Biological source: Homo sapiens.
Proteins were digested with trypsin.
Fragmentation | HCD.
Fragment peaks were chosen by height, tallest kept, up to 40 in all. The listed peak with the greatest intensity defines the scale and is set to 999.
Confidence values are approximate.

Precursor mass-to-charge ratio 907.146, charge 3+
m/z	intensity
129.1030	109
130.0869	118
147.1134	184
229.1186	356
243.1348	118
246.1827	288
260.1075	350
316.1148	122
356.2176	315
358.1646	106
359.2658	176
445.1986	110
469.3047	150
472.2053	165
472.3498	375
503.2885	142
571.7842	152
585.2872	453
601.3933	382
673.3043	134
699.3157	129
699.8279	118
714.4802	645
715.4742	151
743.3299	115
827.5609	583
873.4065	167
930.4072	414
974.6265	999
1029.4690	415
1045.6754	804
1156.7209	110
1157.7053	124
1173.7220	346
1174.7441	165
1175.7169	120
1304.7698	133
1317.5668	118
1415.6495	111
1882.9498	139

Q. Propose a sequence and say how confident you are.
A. LDEAGVTDEVLDSAMQAFLLEIIVK
Reliability: very strong, 99%
Alternative assignments: none found

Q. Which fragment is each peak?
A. {"129.1030": "y1-H2O", "130.0869": "y1-NH3", "147.1134": "y1", "229.1186": "b2", "243.1348": "internal LE", "246.1827": "y2", "260.1075": "internal MQ", "316.1148": "internal DEA", "356.2176": "internal LLE", "358.1646": "b3", "359.2658": "y3", "469.3047": "internal LLEI", "472.3498": "y4", "503.2885": "internal FLLE", "585.2872": "b6", "601.3933": "y5", "714.4802": "y6", "827.5609": "y7", "930.4072": "b9", "974.6265": "y8", "1029.4690": "b10", "1045.6754": "y9", "1173.7220": "y10", "1304.7698": "y11", "1415.6495": "b14"}

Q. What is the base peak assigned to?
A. That peak, m/z 974.6265, is y8: the last 8 residues (FLLEIIVK), charge 1+.